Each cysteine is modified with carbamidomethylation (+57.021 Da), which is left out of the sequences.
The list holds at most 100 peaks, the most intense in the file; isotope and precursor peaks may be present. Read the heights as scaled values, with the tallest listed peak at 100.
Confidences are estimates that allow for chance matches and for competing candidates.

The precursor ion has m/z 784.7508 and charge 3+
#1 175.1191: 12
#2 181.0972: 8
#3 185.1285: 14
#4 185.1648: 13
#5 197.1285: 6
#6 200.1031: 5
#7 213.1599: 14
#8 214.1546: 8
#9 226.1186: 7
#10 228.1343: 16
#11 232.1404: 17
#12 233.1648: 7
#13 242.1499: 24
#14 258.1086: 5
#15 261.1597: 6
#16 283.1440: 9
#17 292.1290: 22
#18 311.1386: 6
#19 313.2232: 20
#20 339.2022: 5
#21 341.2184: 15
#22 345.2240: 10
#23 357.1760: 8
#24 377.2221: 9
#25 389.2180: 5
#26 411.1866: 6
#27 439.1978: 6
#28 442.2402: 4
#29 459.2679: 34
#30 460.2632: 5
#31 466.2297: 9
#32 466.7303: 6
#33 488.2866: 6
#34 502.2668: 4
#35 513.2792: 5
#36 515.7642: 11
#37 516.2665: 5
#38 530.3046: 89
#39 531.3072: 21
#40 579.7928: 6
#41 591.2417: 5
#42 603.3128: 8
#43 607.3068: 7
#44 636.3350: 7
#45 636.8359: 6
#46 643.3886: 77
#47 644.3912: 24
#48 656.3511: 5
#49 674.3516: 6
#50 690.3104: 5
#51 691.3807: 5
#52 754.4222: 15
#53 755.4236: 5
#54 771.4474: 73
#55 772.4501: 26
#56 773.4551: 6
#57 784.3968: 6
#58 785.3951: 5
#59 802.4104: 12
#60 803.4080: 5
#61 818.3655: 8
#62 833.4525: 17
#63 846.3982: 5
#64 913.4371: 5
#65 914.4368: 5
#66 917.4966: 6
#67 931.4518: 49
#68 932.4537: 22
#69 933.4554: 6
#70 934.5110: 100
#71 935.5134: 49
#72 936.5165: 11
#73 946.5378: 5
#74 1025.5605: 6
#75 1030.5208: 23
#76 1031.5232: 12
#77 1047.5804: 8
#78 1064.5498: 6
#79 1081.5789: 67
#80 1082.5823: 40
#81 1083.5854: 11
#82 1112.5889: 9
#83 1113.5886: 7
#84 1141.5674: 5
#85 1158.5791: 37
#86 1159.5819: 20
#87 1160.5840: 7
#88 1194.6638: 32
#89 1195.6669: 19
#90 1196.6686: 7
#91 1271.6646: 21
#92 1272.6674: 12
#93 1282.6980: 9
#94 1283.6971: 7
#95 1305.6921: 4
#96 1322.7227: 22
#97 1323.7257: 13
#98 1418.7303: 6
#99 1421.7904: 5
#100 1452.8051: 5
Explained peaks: 175.1191 is y1; 185.1285 is b2; 200.1031 is AQ internal; 214.1546 is a3; 228.1343 is VQ internal; 232.1404 is y2; 233.1648 is LF-CO internal; 242.1499 is b3; 258.1086 is QE internal; 261.1597 is LF internal; 283.1440 is FY-CO internal; 292.1290 is YQ internal; 311.1386 is FY internal; 313.2232 is a4; 341.2184 is b4; 345.2240 is y3; 357.1760 is QEV internal; 389.2180 is QLF internal; 439.1978 is FYQ internal; 442.2402 is y4-NH3; 459.2679 is y4; 488.2866 is b5; 513.2792 is y5-NH3; 530.3046 is y5; 531.3072 is y5 isotope; 603.3128 is b6; 643.3886 is y6; 644.3912 is y6 isotope; 674.3516 is b7; 754.4222 is y7-NH3; 755.4236 is y7-NH3 isotope; 771.4474 is y7; 772.4501 is y7 isotope; 773.4551 is y7 2nd isotope; 802.4104 is b8; 803.4080 is b8 isotope; 913.4371 is b9-H2O; 914.4368 is b9-H2O isotope; 931.4518 is b9; 932.4537 is b9 isotope; 933.4554 is b9 2nd isotope; 934.5110 is y8; 935.5134 is y8 isotope; 936.5165 is y8 2nd isotope; 1030.5208 is b10; 1031.5232 is b10 isotope; 1064.5498 is y9-NH3; 1081.5789 is y9; 1082.5823 is y9 isotope; 1083.5854 is y9 2nd isotope; 1158.5791 is b11; 1159.5819 is b11 isotope; 1160.5840 is b11 2nd isotope; 1194.6638 is y10; 1195.6669 is y10 isotope; 1196.6686 is y10 2nd isotope; 1271.6646 is b12; 1272.6674 is b12 isotope; 1305.6921 is y11-NH3; 1322.7227 is y11; 1323.7257 is y11 isotope; 1418.7303 is b13; 1421.7904 is y12
Putative peptide: LAGVFDAQEVQLFYQIANLGR
Probability: 99%
Elemental formula: C108H166N28O31 | Calculated mass: 2351.2274 Da | Error: +1.4 ppm | Explained intensity: 83% | Bond coverage: 19 of 20

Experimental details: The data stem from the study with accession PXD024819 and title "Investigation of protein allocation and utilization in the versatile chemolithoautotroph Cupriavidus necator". The analysed material came from Cupriavidus necator H16. Sample details: strain: H16 (DSM 428); genome: GCA_000009285.2; material: whole cells; setting: chemostat steady state; medium: minimal medium, ammonium limitation (fructose carbon source); dilution rate: 0.20 per hour. The digest was prepared with trypsin. Mass spectrometer Q Exactive HF, fragmentation HCD.